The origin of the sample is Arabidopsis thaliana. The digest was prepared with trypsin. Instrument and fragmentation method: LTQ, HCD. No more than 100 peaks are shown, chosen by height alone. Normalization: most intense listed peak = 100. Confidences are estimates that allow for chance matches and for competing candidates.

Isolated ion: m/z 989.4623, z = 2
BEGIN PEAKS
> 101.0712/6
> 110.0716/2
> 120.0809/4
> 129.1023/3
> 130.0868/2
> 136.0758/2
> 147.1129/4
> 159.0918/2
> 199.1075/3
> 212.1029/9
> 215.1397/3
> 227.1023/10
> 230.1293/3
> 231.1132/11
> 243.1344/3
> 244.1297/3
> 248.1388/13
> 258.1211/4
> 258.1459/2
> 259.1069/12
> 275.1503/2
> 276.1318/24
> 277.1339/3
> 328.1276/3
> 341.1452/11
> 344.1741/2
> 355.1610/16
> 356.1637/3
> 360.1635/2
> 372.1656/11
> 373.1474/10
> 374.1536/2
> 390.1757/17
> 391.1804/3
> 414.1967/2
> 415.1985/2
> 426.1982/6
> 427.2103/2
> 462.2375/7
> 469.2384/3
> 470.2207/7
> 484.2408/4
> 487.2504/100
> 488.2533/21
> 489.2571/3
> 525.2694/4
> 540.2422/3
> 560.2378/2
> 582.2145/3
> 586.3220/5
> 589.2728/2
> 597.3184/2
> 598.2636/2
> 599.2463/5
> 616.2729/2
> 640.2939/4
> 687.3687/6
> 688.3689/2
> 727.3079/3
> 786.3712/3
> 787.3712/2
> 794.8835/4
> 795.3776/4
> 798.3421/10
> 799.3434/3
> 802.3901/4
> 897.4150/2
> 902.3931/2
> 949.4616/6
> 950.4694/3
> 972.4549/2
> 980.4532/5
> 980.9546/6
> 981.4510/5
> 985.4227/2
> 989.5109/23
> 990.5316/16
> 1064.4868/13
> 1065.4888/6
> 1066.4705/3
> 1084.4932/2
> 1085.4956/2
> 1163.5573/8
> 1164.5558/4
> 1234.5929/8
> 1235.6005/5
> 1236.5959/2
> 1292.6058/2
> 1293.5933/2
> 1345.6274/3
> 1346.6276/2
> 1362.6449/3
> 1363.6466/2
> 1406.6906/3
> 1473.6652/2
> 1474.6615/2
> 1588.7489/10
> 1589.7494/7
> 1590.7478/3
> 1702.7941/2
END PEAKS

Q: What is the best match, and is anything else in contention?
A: QFNPEQAVDFDTVPNEK
Estimated confidence: high

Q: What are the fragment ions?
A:
a1	101.0712
immonium F	120.0809
y1-H2O	129.1023
y1-NH3	130.0868
y1	147.1129
PE-CO internal	199.1075
NP internal	212.1029
PE internal	227.1023
a2	248.1388
b2-H2O	258.1211
y2-H2O	258.1459
b2-NH3	259.1069
b2	276.1318
b2 iso1	277.1339
NPE internal	341.1452
PEQ internal	355.1610
PEQ internal iso1	356.1637
b3-H2O	372.1656
b3-NH3	373.1474
b3-NH3 iso1	374.1536
b3	390.1757
b3 iso1	391.1804
QAVD internal	414.1967
PEQA internal	426.1982
y4-H2O	469.2384
y4-NH3	470.2207
y4	487.2504
y4 iso1	488.2533
y4 iso2	489.2571
PEQAV internal	525.2694
y5	586.3220
b5-H2O	598.2636
b5-NH3	599.2463
b5	616.2729
PEQAVD internal	640.2939
y6	687.3687
y6 iso1	688.3689
b6-NH3	727.3079
y14-NH3++	786.3712
y14++	794.8835
b7-NH3	798.3421
b7-NH3 iso1	799.3434
y7	802.3901
b8-NH3	897.4150
y8	949.4616
y8 iso1	950.4694
prec-H2O++	980.4532
prec-H2O++ iso1	980.9546
prec-H2O++ iso2	981.4510
y9	1064.4868
y9 iso1	1065.4888
y10	1163.5573
y10 iso1	1164.5558
y11	1234.5929
y11 iso1	1235.6005
y11 iso2	1236.5959
y12-NH3	1345.6274
y12-NH3 iso1	1346.6276
y12	1362.6449
y12 iso1	1363.6466
b13-H2O	1473.6652
b13-NH3	1474.6615
b14	1588.7489
b14 iso1	1589.7494
b14 iso2	1590.7478
b15	1702.7941

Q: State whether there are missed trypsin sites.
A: Count: 0.

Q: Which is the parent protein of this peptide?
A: 3-oxoacyl-[acyl-carrier-protein] synthase I, chloroplastic (KAS1, P52410), residues 428 to 444.